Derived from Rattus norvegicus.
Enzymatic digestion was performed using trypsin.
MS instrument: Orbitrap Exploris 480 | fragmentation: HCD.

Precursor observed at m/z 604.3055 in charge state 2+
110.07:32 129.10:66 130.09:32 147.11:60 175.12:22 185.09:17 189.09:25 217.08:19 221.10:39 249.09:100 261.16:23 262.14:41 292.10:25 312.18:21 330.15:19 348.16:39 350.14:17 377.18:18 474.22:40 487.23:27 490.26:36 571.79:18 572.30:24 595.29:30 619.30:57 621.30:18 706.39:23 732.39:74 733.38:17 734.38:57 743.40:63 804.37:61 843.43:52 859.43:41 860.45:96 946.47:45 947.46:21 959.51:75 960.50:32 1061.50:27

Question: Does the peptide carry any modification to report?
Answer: Yes, the peptide is modified: oxidation on M1.

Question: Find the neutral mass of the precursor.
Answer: Neutral mass = 2 × (m/z − 1.00728) = 1206.596 Da.

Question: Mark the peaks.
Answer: y1 at 147.11 | y2 at 261.16 | y4 at 490.26 | y5 at 619.30 | y6 at 732.39 | y7 at 860.45 | y8 at 959.51 | b2 at 249.09 | b3 at 348.16 | b8 at 947.46 | b9 at 1061.50 | y1-H2O at 129.10 | y1-NH3 at 130.09 | y7-NH3 at 843.43 | b2-CH4SO at 185.09 | b3-H2O at 330.15 | a2 at 221.10 | prec-CH4SO(2+) at 572.30 | prec-H2O(2+) at 595.29

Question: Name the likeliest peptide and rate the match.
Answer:
#1 M(+15.99)TVQLETQNK (99%)

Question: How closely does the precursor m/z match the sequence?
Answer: The error is +4.1 ppm, given a calculated m/z of 604.3030.

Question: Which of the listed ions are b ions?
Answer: b2, b3, b8 and b9.